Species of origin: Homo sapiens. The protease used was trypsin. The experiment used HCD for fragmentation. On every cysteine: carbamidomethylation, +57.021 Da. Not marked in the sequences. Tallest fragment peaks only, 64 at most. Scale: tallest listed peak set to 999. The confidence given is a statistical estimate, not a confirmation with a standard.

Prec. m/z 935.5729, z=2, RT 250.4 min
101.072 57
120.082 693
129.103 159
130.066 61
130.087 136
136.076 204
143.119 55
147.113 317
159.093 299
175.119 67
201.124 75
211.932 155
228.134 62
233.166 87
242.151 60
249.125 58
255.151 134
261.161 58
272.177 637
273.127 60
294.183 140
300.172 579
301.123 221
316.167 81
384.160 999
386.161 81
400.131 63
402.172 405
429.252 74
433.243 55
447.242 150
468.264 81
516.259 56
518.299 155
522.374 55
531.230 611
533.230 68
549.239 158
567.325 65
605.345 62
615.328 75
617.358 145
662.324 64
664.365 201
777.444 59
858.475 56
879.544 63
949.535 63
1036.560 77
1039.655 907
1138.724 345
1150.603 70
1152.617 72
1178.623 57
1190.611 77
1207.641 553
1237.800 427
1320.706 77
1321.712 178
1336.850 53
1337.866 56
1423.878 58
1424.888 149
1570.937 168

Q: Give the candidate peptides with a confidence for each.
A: WLFSVVVPVLIVSNGLK
Est. probability: 99%
Other contenders: none close

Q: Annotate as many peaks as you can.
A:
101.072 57 ?
120.082 693 F immonium
129.103 159 y(1)-H2O
130.066 61 ?
130.087 136 y(1)-NH3
136.076 204 ?
143.119 55 ?
147.113 317 y(1)
159.093 299 W immonium
175.119 67 ?
201.124 75 ?
211.932 155 ?
228.134 62 ?
233.166 87 int(LF-CO)
242.151 60 ?
249.125 58 ?
255.151 134 ?
261.161 58 int(LF)
272.177 637 a(2)
273.127 60 ?
294.183 140 ?
300.172 579 b(2)
301.123 221 ?
316.167 81 ?
384.160 999 ?
386.161 81 ?
400.131 63 ?
402.172 405 ?
429.252 74 ?
433.243 55 int(FSVV)
447.242 150 b(3)
468.264 81 ?
516.259 56 b(4)-H2O
518.299 155 y(5)
522.374 55 ?
531.230 611 ?
533.230 68 ?
549.239 158 ?
567.325 65 ?
605.345 62 ?
615.328 75 b(5)-H2O
617.358 145 y(6)
662.324 64 ?
664.365 201 ?
777.444 59 ?
858.475 56 ?
879.544 63 ?
949.535 63 ?
1036.560 77 ?
1039.655 907 y(10)
1138.724 345 y(11)
1150.603 70 ?
1152.617 72 ?
1178.623 57 ?
1190.611 77 ?
1207.641 553 ?
1237.800 427 y(12)
1320.706 77 ?
1321.712 178 ?
1336.850 53 y(13)
1337.866 56 ?
1423.878 58 y(14)
1424.888 149 ?
1570.937 168 y(15)

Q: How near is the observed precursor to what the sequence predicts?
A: +9.9 ppm, based on a calculated m/z of 935.5637.

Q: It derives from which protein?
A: Transmembrane protein 19 (TMEM19, Q96HH6), residues 54 to 70.